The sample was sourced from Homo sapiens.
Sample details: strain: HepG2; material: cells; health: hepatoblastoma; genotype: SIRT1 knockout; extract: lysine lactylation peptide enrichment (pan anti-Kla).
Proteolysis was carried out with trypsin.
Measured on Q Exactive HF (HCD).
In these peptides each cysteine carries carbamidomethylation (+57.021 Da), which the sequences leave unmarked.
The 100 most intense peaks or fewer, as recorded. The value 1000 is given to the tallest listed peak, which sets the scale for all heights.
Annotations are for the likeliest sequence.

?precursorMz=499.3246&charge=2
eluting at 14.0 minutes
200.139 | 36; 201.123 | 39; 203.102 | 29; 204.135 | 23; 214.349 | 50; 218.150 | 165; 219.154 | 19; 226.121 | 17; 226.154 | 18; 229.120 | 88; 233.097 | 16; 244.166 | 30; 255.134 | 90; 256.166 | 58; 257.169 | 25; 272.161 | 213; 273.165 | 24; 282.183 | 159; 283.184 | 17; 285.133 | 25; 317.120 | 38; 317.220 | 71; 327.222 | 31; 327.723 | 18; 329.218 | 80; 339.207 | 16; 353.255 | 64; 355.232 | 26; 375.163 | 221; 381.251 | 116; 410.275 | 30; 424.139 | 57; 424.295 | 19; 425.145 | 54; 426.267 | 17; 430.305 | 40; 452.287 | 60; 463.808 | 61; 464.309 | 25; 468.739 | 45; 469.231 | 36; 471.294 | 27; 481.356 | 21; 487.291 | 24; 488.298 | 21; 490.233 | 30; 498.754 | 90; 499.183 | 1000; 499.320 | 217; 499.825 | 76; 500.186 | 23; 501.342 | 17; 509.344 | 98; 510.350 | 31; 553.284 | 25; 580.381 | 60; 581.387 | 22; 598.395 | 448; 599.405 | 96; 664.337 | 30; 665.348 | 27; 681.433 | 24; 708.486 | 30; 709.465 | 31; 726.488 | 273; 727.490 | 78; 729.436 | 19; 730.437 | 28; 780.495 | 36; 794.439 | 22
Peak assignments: 218.150 is y2 +AK | 317.220 is y3 +V | 430.305 is y4 +L | 501.342 is y5 +A | 598.395 is y6 +P | 726.488 is y7 +K | 463.808 is y8 2+ +K[Lactyl] | 272.161 is b2 +AK[Lactyl] | 681.433 is b6 | 780.495 is b7 +V | 426.267 is b8 2+ +A | 200.139 is y2-H2O | 201.123 is y2-NH3 | 709.465 is y7-NH3 | 355.232 is y7-NH3 2+ | 255.134 is b2-NH3 | 244.166 is a2 | 226.154 is int KP | 282.183 is int PAL | 329.218 is int K[Lactyl]K | 381.251 is int PALV | 410.275 is int KPAL | 452.287 is int PALVA | 219.154 is y2 isotope | 273.165 is b2 isotope | 283.184 is int PAL isotope | 464.309 is y8 2+ isotope | 727.490 is y7 isotope
Assignment: AK[Lactyl]KPALVAK, probability 0.75
Neutral mass: 996.635 Da